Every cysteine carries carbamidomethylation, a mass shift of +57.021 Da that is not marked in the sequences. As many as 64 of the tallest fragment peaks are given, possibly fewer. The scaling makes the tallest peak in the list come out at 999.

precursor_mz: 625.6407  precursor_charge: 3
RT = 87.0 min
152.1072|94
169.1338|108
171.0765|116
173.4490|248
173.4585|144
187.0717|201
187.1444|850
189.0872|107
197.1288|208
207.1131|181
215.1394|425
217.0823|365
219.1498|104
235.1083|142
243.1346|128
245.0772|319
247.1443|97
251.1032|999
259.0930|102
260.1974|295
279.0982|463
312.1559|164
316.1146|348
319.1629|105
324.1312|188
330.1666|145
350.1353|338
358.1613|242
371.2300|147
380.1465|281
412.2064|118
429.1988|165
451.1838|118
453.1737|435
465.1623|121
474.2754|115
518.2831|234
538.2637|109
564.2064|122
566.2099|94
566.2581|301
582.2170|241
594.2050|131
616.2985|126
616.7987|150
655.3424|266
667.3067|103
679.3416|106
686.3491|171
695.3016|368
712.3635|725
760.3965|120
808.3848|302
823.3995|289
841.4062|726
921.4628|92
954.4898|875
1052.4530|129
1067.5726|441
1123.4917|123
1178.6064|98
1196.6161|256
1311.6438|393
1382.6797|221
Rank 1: ITDYADELLEGHEEIK [0.99]
Elemental formula: C82H127N19O31 | Theoretical neutral mass: 1873.8945 Da | Precursor mass error: +3.1 ppm | Intensity explained: 75% | Bond coverage: 12 of 15 | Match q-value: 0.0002 | Source protein: Leucine--tRNA ligase (leuS, Q8RIQ3) | Taxon: Fusobacterium nucleatum
Annotated peaks: 187.0717 internal-AD, 187.1444 a2, 189.0872 internal-TD-CO, 197.1288 b2-H2O, 207.1131 internal-YA-CO, 215.1394 b2, 217.0823 internal-TD, 235.1083 internal-YA, 243.1346 internal-EL, 245.0772 internal-DE, 251.1032 internal-DY-CO, 259.0930 internal-EE, 260.1974 y2, 279.0982 internal-DY, 312.1559 b3-H2O, 316.1146 internal-ADE, 324.1312 internal-EGH, 330.1666 b3, 350.1353 internal-DYA, 358.1613 internal-DEL, 371.2300 y3-H2O, 380.1465 internal-TDY, 429.1988 internal-ADEL, 451.1838 internal-TDYA, 453.1737 internal-EGHE, 465.1623 internal-DYAD, 518.2831 y4, 655.3424 y5, 712.3635 y6, 823.3995 y7-H2O, 841.4062 y7, 954.4898 y8, 1067.5726 y9, 1178.6064 y10-H2O, 1196.6161 y10, 1311.6438 y11, 1382.6797 y12

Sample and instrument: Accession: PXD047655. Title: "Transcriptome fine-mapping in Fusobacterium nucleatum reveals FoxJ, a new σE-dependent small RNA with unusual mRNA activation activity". Sample organism: Fusobacterium nucleatum subsp. nucleatum ATCC 23726. Recorded for this sample: strain: ATCC 23726; material: cells; genome: NZ_CP028109.1. The peptides result from digestion with trypsin. Instrument: Orbitrap Fusion; fragmentation: HCD.